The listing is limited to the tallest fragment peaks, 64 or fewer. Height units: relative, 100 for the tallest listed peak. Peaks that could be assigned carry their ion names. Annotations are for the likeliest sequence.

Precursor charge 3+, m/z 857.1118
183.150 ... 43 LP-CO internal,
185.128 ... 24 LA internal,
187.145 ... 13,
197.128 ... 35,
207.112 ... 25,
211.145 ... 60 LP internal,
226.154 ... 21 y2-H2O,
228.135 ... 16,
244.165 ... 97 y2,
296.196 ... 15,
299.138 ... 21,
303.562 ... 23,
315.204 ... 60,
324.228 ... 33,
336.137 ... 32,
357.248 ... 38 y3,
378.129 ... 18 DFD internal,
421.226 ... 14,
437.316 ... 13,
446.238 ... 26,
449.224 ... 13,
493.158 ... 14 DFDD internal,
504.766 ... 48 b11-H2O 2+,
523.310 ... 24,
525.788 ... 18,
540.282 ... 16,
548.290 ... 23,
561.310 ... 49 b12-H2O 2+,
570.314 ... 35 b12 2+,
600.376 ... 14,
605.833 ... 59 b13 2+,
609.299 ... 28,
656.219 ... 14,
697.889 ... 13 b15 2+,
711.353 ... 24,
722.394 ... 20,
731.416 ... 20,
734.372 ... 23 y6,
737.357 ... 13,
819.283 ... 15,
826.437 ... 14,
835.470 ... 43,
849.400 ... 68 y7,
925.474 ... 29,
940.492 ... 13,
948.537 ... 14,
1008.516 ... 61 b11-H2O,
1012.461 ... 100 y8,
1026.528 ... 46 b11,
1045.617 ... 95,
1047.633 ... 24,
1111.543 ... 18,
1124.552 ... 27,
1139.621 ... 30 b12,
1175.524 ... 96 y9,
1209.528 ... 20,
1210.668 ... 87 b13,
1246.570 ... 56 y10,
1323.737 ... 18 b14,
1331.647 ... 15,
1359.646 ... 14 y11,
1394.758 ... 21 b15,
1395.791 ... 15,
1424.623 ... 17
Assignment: ASLLAGHGFATLALAYYDFDDLPK
Chance of being right: 90%
Molecular formula: C121H177N27O35; Monoisotopic mass: 2568.2900 Da; Bond coverage: 10 of 23; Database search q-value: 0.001; Observed mass: 2568.314 Da; Order not shown by the fragments: A1-T11, F19-D21, P23-K24

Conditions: Organism: Bos taurus. Enzymatic digestion was performed using trypsin. Acquired on Q Exactive HF.